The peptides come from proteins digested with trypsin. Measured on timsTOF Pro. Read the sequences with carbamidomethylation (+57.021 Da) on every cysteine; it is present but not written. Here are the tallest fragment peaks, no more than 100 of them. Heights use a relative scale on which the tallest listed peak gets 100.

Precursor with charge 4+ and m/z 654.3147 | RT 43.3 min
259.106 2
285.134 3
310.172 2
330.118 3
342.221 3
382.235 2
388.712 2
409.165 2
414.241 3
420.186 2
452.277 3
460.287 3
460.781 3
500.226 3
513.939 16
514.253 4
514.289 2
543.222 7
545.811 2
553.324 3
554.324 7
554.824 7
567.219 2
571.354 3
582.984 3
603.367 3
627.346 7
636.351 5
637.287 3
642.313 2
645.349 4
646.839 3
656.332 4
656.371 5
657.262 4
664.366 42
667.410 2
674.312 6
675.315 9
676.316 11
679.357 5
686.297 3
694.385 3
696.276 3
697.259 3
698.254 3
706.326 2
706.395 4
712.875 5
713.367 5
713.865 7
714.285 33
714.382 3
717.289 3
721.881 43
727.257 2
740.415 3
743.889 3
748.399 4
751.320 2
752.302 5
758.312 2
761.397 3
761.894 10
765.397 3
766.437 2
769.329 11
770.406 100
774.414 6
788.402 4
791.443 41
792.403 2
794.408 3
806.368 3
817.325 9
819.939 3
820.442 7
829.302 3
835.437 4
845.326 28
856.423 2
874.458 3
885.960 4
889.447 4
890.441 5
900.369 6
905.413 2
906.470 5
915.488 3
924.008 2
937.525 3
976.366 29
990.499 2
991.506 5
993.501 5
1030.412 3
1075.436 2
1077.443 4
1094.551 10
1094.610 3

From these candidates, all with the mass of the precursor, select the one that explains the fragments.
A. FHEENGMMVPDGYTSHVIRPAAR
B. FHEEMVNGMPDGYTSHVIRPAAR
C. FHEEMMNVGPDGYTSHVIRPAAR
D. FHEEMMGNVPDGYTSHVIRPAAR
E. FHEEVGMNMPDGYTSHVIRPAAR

FHEENGMMVPDGYTSHVIRPAAR, listed as A.

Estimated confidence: 0.99
Peak annotations: 285.13 = b2; 342.22 = y6²⁺; 414.24 = y4; 460.29 = y8²⁺; 513.94 = y14³⁺; 543.22 = b4; 545.81 = y10-NH3²⁺; 553.32 = y5-NH3; 554.32 = y10²⁺; 554.82 = y10²⁺+i; 627.35 = y11-NH3²⁺; 657.26 = b5; 664.37 = y12²⁺; 696.28 = b6-H2O; 697.26 = b6-NH3; 712.88 = y13-H2O²⁺; 713.37 = y13-NH3²⁺; 713.87 = y13-NH3²⁺+i; 714.29 = b6; 721.88 = y13²⁺; 761.40 = y14-H2O²⁺; 761.89 = y14-NH3²⁺; 770.41 = y14²⁺; 817.33 = a7; 819.94 = y15²⁺; 845.33 = b7; 976.37 = b8; 1075.44 = b9